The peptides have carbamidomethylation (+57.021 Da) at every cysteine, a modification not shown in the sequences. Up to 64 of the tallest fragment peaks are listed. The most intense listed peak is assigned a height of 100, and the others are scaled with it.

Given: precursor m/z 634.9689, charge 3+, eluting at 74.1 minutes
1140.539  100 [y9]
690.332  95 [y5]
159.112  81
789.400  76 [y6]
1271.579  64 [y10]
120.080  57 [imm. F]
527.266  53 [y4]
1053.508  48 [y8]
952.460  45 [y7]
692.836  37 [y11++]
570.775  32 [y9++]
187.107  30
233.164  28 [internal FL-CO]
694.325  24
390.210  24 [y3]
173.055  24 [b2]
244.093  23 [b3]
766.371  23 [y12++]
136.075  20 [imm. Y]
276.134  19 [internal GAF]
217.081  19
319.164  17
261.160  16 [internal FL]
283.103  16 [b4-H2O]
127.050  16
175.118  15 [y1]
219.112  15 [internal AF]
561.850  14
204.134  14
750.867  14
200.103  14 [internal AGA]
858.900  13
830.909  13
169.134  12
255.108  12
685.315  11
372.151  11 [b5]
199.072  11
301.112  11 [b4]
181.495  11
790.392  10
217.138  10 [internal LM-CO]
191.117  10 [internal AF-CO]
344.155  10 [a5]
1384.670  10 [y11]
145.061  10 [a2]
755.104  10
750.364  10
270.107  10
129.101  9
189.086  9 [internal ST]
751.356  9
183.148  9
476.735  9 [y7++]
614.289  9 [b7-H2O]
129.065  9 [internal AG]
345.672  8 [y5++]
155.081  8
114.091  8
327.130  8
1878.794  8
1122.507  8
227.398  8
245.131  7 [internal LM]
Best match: GDAGAFLMSTYVYHNTR (prob. 90%)
Modified residues: none
Chemical formula: C84H123N23O26S
Error: +6.2 ppm
Bond coverage: 14 of 16
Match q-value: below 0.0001
Source protein: Inositol polyphosphate-related phosphatase domain-containing protein (TGME49_202200, S8GNW3)
Protein positions: 753-769
Taxon: Toxoplasma gondii
Measured neutral mass: 1901.885 Da
Stretches of unproven order: G1-D2, N15-T16

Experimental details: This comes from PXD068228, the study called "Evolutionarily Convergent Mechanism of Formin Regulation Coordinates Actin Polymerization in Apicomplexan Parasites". The sample under study is from Toxoplasma gondii ME49. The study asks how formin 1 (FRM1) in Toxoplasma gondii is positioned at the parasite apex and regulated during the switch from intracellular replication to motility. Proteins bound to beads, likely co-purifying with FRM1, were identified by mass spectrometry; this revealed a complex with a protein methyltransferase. Recorded for this sample: strain: ME49; extract: in-gel tryptic digest. The proteins underwent trypsin digestion. Run on Orbitrap Eclipse.